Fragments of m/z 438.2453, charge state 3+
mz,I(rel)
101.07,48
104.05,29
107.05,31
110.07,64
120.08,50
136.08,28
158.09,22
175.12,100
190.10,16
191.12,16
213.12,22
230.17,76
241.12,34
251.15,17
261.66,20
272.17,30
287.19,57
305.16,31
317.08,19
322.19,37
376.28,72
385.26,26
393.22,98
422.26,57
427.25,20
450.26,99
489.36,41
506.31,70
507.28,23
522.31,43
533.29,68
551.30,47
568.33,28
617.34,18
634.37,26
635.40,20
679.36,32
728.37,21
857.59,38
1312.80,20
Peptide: [TMT6plex]-GYTQQLAFR
Confidence: firm
Alternatives: none in contention
Modifications: a TMT 6/10/11-plex tag on the N-terminus | Calculated mass: 1311.7138 Da | Mass error: +0.2 ppm | Backbone bonds with an ion: 8 of 8 | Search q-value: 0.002 | Measured neutral mass: 1311.714 Da | Stretches of unproven order: none
Marked peaks:
175.12: y(1)
322.19: y(2)
393.22: y(3)
506.31: y(4)
634.37: y(5)
287.19: b(1)
450.26: b(2)
551.30: b(3)
679.36: b(4)
158.09: y(1)-NH3
305.16: y(2)-NH3
617.34: y(5)-NH3
533.29: b(3)-H2O
422.26: a(2)
101.07: Imm-Q
120.08: Imm-F
136.08: Imm-Y
230.17: whole tag

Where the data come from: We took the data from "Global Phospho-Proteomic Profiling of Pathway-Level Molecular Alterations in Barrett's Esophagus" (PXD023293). Biological source: Homo sapiens. Sample conditions: material: esophageal biopsy; multiplexed: Barrett's esophagus, paired adjacent normal and non-Barrett's control biopsies. Cleavage enzyme: trypsin. Note that the instrument was Q Exactive HF-X. Fragment m/z values are singly charged equivalents where a charge could be assigned, and as recorded otherwise.